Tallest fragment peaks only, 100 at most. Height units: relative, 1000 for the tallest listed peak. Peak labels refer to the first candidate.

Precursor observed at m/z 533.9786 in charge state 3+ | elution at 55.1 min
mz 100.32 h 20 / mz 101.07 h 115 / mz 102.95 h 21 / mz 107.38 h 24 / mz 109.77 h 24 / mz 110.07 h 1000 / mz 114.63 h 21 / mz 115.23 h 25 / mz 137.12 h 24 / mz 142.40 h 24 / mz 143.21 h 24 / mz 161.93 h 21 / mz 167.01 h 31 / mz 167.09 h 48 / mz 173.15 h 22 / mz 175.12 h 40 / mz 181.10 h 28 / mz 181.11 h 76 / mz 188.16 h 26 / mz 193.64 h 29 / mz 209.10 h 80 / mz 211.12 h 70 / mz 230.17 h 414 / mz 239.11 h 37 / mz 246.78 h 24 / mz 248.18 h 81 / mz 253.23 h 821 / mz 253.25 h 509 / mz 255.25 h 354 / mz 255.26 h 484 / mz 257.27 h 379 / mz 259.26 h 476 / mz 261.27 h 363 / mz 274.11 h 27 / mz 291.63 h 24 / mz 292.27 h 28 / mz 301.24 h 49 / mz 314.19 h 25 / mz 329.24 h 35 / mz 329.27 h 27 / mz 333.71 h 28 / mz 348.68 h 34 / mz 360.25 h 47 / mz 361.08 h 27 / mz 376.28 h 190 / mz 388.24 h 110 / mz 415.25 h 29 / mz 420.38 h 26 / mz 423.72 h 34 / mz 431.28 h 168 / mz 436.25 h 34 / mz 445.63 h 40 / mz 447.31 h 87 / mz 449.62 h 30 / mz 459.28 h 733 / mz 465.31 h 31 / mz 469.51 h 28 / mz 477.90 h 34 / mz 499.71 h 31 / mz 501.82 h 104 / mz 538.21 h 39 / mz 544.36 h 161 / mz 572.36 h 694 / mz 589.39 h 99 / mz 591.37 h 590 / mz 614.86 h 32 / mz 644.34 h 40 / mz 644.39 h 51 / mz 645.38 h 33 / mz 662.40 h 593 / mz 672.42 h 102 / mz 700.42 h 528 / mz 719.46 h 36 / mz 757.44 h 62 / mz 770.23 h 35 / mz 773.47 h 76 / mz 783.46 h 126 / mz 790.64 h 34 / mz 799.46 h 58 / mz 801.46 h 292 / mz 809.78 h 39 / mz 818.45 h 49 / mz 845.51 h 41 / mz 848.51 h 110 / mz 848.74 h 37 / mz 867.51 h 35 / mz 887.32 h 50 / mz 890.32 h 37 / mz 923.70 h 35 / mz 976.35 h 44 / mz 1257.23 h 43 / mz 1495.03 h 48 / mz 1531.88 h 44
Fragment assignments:
101.07 → Q immonium
110.07 → H immonium
181.11 → int. HA-CO
209.10 → int. HA
211.12 → int. TH-CO
230.17 → intact tag
239.11 → int. TH
360.25 → a2
376.28 → y1
388.24 → b2
431.28 → a3
447.31 → y2
459.28 → b3
544.36 → a4
572.36 → b4
591.37 → y4
644.39 → y5-H2O
662.40 → y5
672.42 → a5
700.42 → b5
773.47 → a6
783.46 → b6-H2O
799.46 → y6
801.46 → b6
Best match: (tmt)-GTALQTHAGSAK(tmt)
Assignment confidence: 99%
Theoretical neutral mass: 1598.9146 Da; Precursor error: -0.4 ppm; Intensity explained: 53%; Cleavages seen: 9 of 11; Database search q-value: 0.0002; Protein: Peroxisomal 2,4-dienoyl-CoA reductase [(3E)-enoyl-CoA-producing] (MGAL_10B055142, A0A8B6EVT9); Position in protein: 165-176; Measured neutral mass: 1598.914 Da; Order taken from the database: G1-T2, G9-S10

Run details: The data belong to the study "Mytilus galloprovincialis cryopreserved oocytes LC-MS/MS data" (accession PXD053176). The biological material was derived from Mytilus galloprovincialis. Conditions of this sample: material: oocytes; multiplexed conditions: seawater control, DMSO 1.5 M, ethylene glycol 1.5 M, each cryoprotectant with flash freezing or monitored slow freezing; fraction: 6. Peptides were produced with trypsin as the protease. MS/MS acquired on LTQ Orbitrap Elite.